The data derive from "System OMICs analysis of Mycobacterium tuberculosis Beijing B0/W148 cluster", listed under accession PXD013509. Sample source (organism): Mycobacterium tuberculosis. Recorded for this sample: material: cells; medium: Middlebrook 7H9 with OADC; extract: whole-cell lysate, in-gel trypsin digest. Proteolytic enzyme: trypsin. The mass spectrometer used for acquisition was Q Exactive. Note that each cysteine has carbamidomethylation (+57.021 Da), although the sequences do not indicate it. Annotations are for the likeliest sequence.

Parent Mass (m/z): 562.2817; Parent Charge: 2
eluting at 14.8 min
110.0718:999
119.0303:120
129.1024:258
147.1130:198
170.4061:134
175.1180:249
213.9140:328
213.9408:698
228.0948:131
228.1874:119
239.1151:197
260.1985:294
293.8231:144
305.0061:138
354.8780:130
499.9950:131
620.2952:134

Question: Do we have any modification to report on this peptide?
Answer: No, there is none to report.

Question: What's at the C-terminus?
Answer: K (lysine).

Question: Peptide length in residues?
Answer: The peptide has 9 residues.

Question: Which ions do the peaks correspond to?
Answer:
ion	m/z
imm(H)	110.07
y1-H2O	129.10
y1	147.11
b2	239.12
y2	260.20
b5	620.30

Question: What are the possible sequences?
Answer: HTMLHEDLK (confidence 99%)

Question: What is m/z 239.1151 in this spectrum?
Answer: Ion b2 is the peak at m/z 239.1151: the first 2 residues (HT), charge 1+.

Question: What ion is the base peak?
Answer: Peak m/z 110.0718 -> imm(H): the immonium ion of histidine.